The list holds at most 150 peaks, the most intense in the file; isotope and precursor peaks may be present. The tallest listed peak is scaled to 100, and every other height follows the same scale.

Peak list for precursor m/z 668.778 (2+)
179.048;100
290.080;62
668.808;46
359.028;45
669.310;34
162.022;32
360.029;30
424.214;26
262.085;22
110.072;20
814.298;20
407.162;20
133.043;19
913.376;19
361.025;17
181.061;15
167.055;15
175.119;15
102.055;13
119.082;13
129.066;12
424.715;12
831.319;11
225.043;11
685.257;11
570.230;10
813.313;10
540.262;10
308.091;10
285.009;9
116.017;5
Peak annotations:
y1: 179.048
y2: 308.091
y3: 407.162
b7: 831.319
y2-H2O: 290.080
b6-NH3: 685.257
b7-H2O: 813.313
b7-NH3: 814.298
b8-NH3: 913.376
imm. E: 102.055
imm. H: 110.072
imm. C(cam): 133.043
Peptide call: QEYGHSEVVEC(cam)
Conf.: 90%
PTMs: carbamidomethylation on C11 | Monoisotopic mass: 1335.5401 Da | Share of listed intensity explained: 45% | Backbone bonds with an ion: 4 of 10 | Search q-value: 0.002 | Precursor neutral mass: 1335.541 Da | Order taken from the database: Q1-E7

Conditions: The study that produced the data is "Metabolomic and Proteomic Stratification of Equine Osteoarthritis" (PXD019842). Sample from Equus caballus. Conditions of this sample: material: synovial fluid; extract: ProteoMiner depleted. Protein digestion was performed with trypsin. The instrument used was Q Exactive.